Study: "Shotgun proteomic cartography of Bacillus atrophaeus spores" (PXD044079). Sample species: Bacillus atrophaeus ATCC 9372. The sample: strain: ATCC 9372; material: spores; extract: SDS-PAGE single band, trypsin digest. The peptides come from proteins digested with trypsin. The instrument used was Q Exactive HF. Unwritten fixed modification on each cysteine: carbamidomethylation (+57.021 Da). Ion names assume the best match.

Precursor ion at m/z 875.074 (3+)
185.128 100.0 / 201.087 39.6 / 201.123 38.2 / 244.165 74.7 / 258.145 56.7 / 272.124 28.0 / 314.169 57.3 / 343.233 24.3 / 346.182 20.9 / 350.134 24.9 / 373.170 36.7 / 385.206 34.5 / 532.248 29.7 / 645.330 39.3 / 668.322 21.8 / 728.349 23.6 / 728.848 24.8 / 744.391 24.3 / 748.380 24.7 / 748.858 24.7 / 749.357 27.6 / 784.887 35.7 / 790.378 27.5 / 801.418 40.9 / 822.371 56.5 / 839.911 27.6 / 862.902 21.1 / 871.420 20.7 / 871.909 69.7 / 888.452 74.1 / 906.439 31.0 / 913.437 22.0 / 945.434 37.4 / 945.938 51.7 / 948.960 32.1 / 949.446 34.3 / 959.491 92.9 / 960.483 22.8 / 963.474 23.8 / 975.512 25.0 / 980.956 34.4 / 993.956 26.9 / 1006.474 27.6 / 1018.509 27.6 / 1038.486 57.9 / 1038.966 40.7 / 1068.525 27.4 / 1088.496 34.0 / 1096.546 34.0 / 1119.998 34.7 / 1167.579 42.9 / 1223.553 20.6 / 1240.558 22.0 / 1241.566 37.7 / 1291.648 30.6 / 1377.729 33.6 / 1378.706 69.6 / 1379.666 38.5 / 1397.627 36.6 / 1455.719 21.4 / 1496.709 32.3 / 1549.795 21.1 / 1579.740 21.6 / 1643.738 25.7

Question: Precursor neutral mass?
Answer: M = (m/z − 1.00728) × 3 = 2622.200 Da.

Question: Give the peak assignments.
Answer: {"y(3)": 346.182, "y(5)": 532.248, "y(6)": 645.330, "y(7)": 744.391, "y(8)": 801.418, "y(9)": 888.452, "y(10)": 959.491, "y(11)": 1096.546, "y(12)": 1167.579, "y(14)": 1397.627, "y(15)": 1496.709, "y(15)²⁺": 748.858, "y(16)": 1643.738, "y(16)²⁺": 822.371, "y(17)²⁺": 871.909, "y(18)²⁺": 945.434, "y(19)²⁺": 980.956, "y(20)²⁺": 1038.486, "y(21)²⁺": 1119.998, "b(2)": 185.128, "b(3)": 314.169, "b(4)": 385.206, "y(9)-NH3": 871.420, "y(16)-CH4SO": 1579.740, "y(16)-CH4SO²⁺": 790.378, "y(17)-CH4SO²⁺": 839.911, "y(17)-H2O²⁺": 862.902, "y(18)-CH4SO²⁺": 913.437, "y(19)-CH4SO²⁺": 948.960, "y(20)-CH4SO²⁺": 1006.474, "AE internal": 201.087, "AEA internal": 272.124, "AYD internal": 350.134, "y(15)²⁺ 13C": 749.357, "y(18)²⁺ 13C": 945.938}

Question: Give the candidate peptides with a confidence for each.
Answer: LAEAYDAFVM(+15.99)VDDAHASGVLGENGR (prob. 99%)
Looks chimeric with: TVGLSSTQNIEFLDPK, 2+, precursor 874.96. Ions: b(2) 201.123, y(2) 244.165, b(3) 258.145, y(6) 748.380, y(8) 975.512, y(11) 1291.648